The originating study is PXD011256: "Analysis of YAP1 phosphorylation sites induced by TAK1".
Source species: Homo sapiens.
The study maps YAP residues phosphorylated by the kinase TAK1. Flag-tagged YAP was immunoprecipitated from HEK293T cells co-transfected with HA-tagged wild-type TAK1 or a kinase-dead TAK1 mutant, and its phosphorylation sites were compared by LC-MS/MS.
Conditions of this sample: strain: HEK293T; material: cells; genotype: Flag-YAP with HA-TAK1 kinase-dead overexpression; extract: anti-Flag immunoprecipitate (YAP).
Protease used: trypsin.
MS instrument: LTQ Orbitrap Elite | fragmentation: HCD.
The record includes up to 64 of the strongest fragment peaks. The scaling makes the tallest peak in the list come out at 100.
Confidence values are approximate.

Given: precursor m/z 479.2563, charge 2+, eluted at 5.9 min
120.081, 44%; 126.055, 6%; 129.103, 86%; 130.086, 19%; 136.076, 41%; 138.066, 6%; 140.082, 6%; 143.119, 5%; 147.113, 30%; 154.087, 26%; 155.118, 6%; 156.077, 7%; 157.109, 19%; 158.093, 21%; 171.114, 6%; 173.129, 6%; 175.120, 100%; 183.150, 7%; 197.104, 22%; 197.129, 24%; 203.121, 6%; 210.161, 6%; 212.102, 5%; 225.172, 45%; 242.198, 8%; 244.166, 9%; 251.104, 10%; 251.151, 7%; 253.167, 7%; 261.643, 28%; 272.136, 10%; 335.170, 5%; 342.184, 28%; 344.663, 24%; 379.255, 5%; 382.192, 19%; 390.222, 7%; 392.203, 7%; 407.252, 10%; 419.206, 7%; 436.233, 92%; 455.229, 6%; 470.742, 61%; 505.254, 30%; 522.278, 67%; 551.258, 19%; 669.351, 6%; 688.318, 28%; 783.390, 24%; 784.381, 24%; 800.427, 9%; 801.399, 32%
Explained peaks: 175.120 = y1 | 436.233 = y3 | 551.258 = y4 | 688.318 = y5 | 344.663 = y5^2 | 801.399 = y6 | 407.252 = b3 | 522.278 = b4 | 261.643 = b4^2 | 669.351 = b5 | 783.390 = b6 | 392.203 = b6^2 | 157.109 = y1-18 | 158.093 = y1-17 | 272.136 = y2-17 | 419.206 = y3-17 | 784.381 = y6-17 | 253.167 = b2-17 | 390.222 = b3-17 | 505.254 = b4-17 | 242.198 = a2 | 379.255 = a3 | 470.742 = precursor-17^2 | 251.151 = int(LH) | 120.081 = imm(F)
Best candidate: RLHDFNR
Conf.: confident, 99%
Other contenders: none close
Source protein: Angiomotin-like protein 1 (AMOTL1, Q8IY63) | Species: Homo sapiens | Precursor neutral mass: 956.498 Da | Residues the ladder does not order: none